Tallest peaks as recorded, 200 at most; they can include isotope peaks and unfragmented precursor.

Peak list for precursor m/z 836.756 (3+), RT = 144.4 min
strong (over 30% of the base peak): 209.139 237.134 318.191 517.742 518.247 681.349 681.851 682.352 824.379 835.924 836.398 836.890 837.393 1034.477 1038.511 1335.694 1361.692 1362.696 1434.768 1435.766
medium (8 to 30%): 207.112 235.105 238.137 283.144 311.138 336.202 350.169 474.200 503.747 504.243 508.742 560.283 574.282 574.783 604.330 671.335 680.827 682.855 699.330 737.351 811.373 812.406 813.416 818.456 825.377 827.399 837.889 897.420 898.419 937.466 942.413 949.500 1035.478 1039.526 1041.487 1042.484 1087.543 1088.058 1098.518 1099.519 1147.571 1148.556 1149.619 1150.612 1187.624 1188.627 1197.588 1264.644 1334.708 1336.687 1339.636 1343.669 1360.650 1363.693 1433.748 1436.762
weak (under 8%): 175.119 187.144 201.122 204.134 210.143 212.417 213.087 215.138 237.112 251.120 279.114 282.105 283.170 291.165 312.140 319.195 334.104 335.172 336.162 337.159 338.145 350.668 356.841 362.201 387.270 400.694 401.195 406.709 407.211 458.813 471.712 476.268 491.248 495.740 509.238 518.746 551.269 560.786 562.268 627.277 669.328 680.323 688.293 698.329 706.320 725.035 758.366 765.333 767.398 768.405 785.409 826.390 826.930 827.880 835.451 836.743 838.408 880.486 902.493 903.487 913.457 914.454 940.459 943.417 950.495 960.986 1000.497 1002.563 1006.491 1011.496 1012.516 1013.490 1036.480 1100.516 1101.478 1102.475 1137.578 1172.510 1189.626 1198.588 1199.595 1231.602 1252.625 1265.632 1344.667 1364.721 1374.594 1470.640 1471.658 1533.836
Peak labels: 1361.69 y13, 681.35 y13 2+, 681.85 y13 2+ 13C, 1362.70 y13 13C, 517.74 b9 2+, 1034.48 b9, 1038.51 y19 2+, 682.35 y13 2+ 13C2, 518.25 b9 2+ 13C, 207.11 a2, 1149.62 y11, 1363.69 y13 13C2, 699.33 internal-PHQQAH, 1147.57 b10, 235.11 b2, 1264.64 y12, 897.42 b8, 574.28 b10 2+, 1035.48 b9 13C, 574.78 b10 2+ 13C, 1343.67 y13-H2O, 898.42 b8 13C, 949.50 y9, 818.46 y8, 604.33 y6, 508.74 b9-H2O 2+, 682.86 y13 2+ 13C3, 291.17 y3, 1137.58 y21 2+, 826.39 b7, 362.20 y4, 509.24 b9-H2O 2+ 13C, 1000.50 b18-H2O 2+, 950.50 y9 13C, 680.32 b12 2+, 562.27 internal-PHQQA, 204.13 y2, 491.25 y5, 725.04 y20 3+, 698.33 b6, 1344.67 y13-H2O 13C, 1036.48 b9 13C2, 518.75 b9 2+ 13C2, 960.99 y18-H2O 2+, 337.16 internal-QAH
What it could be:
1) SFTPHQQAHIPN[+0.9840]SIMTILEASGK: 0.99
PTMs: deamidation on N12
Molecular formula: C110H174N30O35S
Calculated monoisotopic mass: 2507.2479 Da
Share of listed intensity explained: 36%
Backbone bonds with an ion: 17 of 22
Protein: Symplekin (SYMPK, Q92797)
Protein's organism: Homo sapiens
Residues whose order the peaks leave open: S1-F2, H5-Q6, S13-I14, T16-I17, G22-K23

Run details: Material from Homo sapiens was analysed. The sample: strain: K562; treatment: none (nuclear proteome); extract: nuclear extract, FASP digest; method: label-free, SAX fractionation; fraction: SAX pH 5. Proteins were digested with trypsin. The spectra were recorded with HCD fragmentation.